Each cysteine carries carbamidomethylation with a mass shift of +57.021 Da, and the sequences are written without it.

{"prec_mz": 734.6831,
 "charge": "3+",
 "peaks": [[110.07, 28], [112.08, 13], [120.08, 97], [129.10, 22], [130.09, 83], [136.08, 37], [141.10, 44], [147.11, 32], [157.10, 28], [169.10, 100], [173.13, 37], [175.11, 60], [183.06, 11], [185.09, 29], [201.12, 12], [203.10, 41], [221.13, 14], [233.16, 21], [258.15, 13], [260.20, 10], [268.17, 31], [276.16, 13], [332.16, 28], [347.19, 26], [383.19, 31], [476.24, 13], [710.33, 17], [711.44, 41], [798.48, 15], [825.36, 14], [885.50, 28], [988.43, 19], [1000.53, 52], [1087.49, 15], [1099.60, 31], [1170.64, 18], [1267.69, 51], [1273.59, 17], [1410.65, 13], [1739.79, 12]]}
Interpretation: TTFLSNQHSVVYDAYEAEK
How sure: secure, 99%
Other contenders: none
Modifications: none
Theoretical neutral mass: 2201.0277 Da
Error: -0.1 ppm
Share of listed intensity explained: 56%
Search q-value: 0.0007
Precursor neutral mass: 2201.027 Da
Order taken from the database: F3-L4, S5-Q7, S9-V10, A14-Y15
Fragment annotation: 147.11: y1 | 276.16: y2 | 347.19: y3 | 476.24: y4 | 710.33: y6 | 825.36: y7 | 988.43: y8 | 1087.49: y9 | 1273.59: y11 | 1410.65: y12 | 1739.79: y15 | 203.10: b2 | 129.10: y1-H2O | 130.09: y1-NH3 | 258.15: y2-H2O | 185.09: b2-H2O | 332.16: b3-H2O | 175.11: a2 | 173.13: LS-CO internal | 201.12: LS internal | 110.07: imm H | 120.08: imm F | 136.08: imm Y

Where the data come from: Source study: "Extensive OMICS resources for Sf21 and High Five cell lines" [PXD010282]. The study's record names Spodoptera frugiperda and Trichoplusia ni. Sample conditions: strain: Sf21; material: cells; extract: tryptic peptides, high pH reversed-phase prefractionated; method: MaxQuant Andromeda peak list, HCD FTMS. The protein sample was treated with trypsin for digestion. Fragment peaks have been charge-reduced to 1+ wherever their charge could be determined.